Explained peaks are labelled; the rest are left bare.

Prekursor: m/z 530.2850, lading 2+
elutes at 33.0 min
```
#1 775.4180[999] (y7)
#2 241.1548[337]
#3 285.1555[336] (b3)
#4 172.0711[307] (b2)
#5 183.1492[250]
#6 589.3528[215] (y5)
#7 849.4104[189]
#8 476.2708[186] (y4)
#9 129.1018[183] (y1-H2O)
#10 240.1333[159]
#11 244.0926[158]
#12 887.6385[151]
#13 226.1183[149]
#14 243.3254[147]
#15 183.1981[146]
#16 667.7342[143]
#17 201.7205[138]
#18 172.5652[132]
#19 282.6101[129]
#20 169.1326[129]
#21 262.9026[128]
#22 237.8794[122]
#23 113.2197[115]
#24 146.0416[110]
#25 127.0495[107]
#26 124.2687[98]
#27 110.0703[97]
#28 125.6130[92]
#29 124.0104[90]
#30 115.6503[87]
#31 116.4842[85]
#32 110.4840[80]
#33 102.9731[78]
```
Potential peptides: {"NGIGEITIDK": 0.90}
PTMs: none
Intensity explained: 38%
Protein match: Hypothetical lipoprotein (Fjoh_3258, A5FEU9)
Neutral mass: 1058.555 Da
Stretches of unproven order: N1-G2, G4-E5, T7-K10

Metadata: Species: Flavobacterium johnsoniae UW101. Sample details: strain: UW101; extract: SDS-PAGE gel bands, trypsin digest. Proteins were subjected to digestion with trypsin. The mass spectrometer was Orbitrap Fusion Lumos.